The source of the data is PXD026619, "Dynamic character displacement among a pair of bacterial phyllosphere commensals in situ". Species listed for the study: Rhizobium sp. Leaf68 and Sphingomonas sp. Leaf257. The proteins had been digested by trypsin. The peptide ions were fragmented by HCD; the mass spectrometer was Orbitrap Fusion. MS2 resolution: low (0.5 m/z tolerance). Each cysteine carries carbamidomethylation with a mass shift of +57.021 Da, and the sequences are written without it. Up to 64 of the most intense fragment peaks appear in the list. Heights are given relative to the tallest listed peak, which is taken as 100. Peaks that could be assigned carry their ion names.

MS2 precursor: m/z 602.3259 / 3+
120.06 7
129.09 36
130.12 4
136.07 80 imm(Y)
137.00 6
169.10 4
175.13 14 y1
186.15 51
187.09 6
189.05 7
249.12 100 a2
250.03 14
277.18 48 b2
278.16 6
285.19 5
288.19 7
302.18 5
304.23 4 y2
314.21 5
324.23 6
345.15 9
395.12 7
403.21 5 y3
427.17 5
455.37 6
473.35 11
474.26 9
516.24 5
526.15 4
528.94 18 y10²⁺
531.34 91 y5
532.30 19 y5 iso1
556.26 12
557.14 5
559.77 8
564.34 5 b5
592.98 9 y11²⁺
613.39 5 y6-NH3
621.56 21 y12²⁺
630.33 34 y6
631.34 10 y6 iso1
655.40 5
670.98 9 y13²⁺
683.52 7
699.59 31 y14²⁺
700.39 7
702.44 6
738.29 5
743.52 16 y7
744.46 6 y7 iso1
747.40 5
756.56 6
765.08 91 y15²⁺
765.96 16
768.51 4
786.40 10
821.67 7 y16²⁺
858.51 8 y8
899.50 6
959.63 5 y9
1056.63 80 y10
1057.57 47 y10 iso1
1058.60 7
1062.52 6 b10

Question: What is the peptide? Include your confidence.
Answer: YLMGVGKPTDIVGAVER
How sure: almost certain

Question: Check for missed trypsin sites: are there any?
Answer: Zero missed sites.

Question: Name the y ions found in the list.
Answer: y1, y2, y3, y5, y6, y7, y8, y9, y10, y11, y12, y13, y14, y15 and y16.